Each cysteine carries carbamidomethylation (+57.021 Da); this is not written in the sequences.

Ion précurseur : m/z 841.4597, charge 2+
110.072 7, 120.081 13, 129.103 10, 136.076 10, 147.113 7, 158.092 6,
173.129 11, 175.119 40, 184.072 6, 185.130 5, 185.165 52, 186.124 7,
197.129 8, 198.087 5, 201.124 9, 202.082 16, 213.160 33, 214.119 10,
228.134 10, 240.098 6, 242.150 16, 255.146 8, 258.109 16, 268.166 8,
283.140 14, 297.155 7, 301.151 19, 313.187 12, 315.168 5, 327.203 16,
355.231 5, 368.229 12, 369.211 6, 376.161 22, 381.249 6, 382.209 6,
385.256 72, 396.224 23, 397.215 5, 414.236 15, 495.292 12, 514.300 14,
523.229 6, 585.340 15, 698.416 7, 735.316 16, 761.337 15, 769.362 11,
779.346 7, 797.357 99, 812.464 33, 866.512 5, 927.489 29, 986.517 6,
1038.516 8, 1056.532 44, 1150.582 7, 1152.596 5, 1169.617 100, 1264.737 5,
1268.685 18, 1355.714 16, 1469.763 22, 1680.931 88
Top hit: VINSVLEDNLAEPLR, firm, 99%
PTMs: none
Molecular formula: C73H124N20O25
Calculated mass: 1680.9046 Da
Share of listed intensity explained: 59%
Cleavages seen: 12 of 14
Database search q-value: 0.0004
Precursor neutral mass: 1680.905 Da
Order not fixed by the main ion series: V1-I2, P13-L14
Interpreted peaks:
110.072 7 unknown, 120.081 13 unknown, 129.103 10 unknown, 136.076 10 unknown, 147.113 7 unknown, 158.092 6 y1-NH3+,
173.129 11 unknown, 175.119 40 y1+, 184.072 6 int(NS-H2O), 185.130 5 int(LA), 185.165 52 a2+, 186.124 7 unknown,
197.129 8 unknown, 198.087 5 unknown, 201.124 9 unknown, 202.082 16 int(NS), 213.160 33 b2+, 214.119 10 unknown,
228.134 10 int(IN), 240.098 6 unknown, 242.150 16 unknown, 255.146 8 unknown, 258.109 16 unknown, 268.166 8 unknown,
283.140 14 int(NSV-H2O), 297.155 7 int(INS-H2O), 301.151 19 int(NSV), 313.187 12 unknown, 315.168 5 int(INS), 327.203 16 b3+,
355.231 5 unknown, 368.229 12 y3-NH3+, 369.211 6 unknown, 376.161 22 unknown, 381.249 6 unknown, 382.209 6 unknown,
385.256 72 y3+, 396.224 23 b4-H2O+, 397.215 5 unknown, 414.236 15 b4+, 495.292 12 b5-H2O+, 514.300 14 y4+,
523.229 6 unknown, 585.340 15 y5+, 698.416 7 y6+, 735.316 16 unknown, 761.337 15 unknown, 769.362 11 unknown,
779.346 7 unknown, 797.357 99 unknown, 812.464 33 y7+, 866.512 5 unknown, 927.489 29 y8+, 986.517 6 unknown,
1038.516 8 y9-H2O+, 1056.532 44 y9+, 1150.582 7 unknown, 1152.596 5 y10-NH3+, 1169.617 100 y10+, 1264.737 5 unknown,
1268.685 18 y11+, 1355.714 16 y12+, 1469.763 22 y13+, 1680.931 88 unknown

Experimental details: The study covers Spodoptera frugiperda and Trichoplusia ni. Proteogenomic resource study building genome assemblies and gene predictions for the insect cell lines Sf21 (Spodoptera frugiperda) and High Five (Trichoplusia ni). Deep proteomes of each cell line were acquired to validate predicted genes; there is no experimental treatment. The sample: strain: Sf21; material: cells; extract: tryptic peptides, high pH reversed-phase prefractionated; method: MaxQuant Andromeda peak list, HCD FTMS. Proteins were cut into peptides with trypsin. Processing: isotope clusters collapsed and converted to charge 1; other peaks left as measured.